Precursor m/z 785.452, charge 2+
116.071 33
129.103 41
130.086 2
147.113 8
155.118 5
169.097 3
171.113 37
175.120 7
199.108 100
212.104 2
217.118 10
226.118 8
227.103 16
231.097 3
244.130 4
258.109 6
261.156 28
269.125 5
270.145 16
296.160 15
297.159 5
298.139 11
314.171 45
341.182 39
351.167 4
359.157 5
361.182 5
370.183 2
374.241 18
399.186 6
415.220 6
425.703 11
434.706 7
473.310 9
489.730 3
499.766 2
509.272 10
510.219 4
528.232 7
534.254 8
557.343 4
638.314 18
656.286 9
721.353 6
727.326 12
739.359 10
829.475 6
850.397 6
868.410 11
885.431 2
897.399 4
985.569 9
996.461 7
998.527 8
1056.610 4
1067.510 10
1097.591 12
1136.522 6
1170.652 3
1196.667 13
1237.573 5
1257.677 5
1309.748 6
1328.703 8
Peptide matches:
1. KIASNAGVEGAVVINK (prob. 99%)
Modified residues: none
Calculated mass: 1568.8886 Da
Share of listed intensity explained: 25%
Backbone bonds with an ion: 11 of 15
From protein: Chaperonin GroEL 1 (groEL1, Q1D3Y5)
Organism: Myxococcus xanthus
Observed mass: 1568.889 Da
Interpreted peaks:
y(1)-H2O	129.103
y(1)-NH3	130.086
y(1)	147.113
y(2)-NH3	244.130
y(2)	261.156
y(3)	374.241
y(4)	473.310
b(11) 2+	499.766
y(8)	829.475
y(10)	985.569
b(11)	998.527
y(11)	1056.610
b(12)	1097.591
y(12)	1170.652
b(13)	1196.667
y(13)	1257.677
b(14)	1309.748
y(14)	1328.703

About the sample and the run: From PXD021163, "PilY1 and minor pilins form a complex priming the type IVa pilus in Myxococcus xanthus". Organism: Myxococcus xanthus DK 1622. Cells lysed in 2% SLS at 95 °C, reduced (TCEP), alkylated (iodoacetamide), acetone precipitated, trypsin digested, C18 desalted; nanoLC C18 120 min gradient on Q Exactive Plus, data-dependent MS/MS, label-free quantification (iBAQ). Sample details: strain: DK1622 derivative. Enzyme: trypsin.